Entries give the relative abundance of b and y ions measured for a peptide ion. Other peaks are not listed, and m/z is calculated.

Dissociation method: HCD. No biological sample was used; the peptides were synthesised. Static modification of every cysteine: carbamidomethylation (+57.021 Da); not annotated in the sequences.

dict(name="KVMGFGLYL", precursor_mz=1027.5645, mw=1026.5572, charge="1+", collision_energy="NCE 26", ions={295.165: (0.05, "y2"), 359.211: (0.05, "b3"), 416.233: (0.07, "b4"), 563.301: (0.42, "b5"), 620.323: (0.18, "b6"), 733.407: (0.88, "b7"), 800.401: (0.25, "y7"), 896.470: (1.00, "b8"), 899.470: (0.05, "y8")})

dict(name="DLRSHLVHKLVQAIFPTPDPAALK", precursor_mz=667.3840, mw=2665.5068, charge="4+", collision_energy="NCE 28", ions={147.113: (0.11, "y1"), 229.118: (0.12, "b2"), 260.197: (0.04, "y2"), 356.205: (0.20, "y7(2+)"), 361.701: (0.03, "b6(2+)"), 406.729: (0.03, "y8(2+)"), 411.235: (0.03, "b7(2+)"), 455.256: (0.61, "y9(2+)"), 479.764: (0.04, "b8(2+)"), 499.324: (0.36, "y5"), 499.960: (0.29, "b13(3+)"), 528.790: (0.42, "y10(2+)"), 537.654: (0.43, "b14(3+)"), 543.812: (0.05, "b9(2+)"), 586.677: (0.35, "b15(3+)"), 600.354: (0.05, "b10(2+)"), 609.310: (0.05, "b5"), 614.351: (0.04, "y6"), 619.028: (0.04, "b16(3+)"), 649.888: (0.04, "b11(2+)"), 652.711: (0.05, "b17(3+)"), 711.404: (0.66, "y7"), 713.917: (0.07, "b12(2+)"), 722.394: (0.05, "b6"), 749.436: (0.47, "b13(2+)"), 755.755: (0.13, "b20(3+)"), 779.434: (0.04, "b21(3+)"), 805.978: (0.88, "b14(2+)"), 812.451: (0.14, "y8"), 821.463: (0.09, "b7"), 879.512: (0.80, "b15(2+)"), 909.504: (1.00, "y9"), 958.522: (0.05, "b8"), 978.562: (0.04, "b17(2+)"), 1056.572: (0.18, "y10")})

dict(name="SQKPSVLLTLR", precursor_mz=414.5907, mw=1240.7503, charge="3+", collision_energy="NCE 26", ions={175.119: (0.07, "y1"), 195.129: (0.01, "y3(2+)"), 216.098: (0.09, "b2"), 251.671: (0.06, "y4(2+)"), 288.203: (0.10, "y2"), 308.213: (0.05, "y5(2+)"), 314.177: (0.03, "b6(2+)"), 344.193: (0.03, "b3"), 370.719: (0.06, "b7(2+)"), 389.251: (0.77, "y3"), 427.261: (0.01, "b8(2+)"), 449.790: (0.01, "y8(2+)"), 477.785: (0.01, "b9(2+)"), 502.335: (1.00, "y4"), 513.837: (0.11, "y9(2+)"), 528.278: (0.08, "b5"), 615.419: (0.36, "y5"), 627.346: (0.60, "b6"), 714.487: (0.01, "y6"), 740.430: (0.27, "b7"), 801.519: (0.01, "y7"), 853.514: (0.01, "b8"), 898.572: (0.03, "y8")})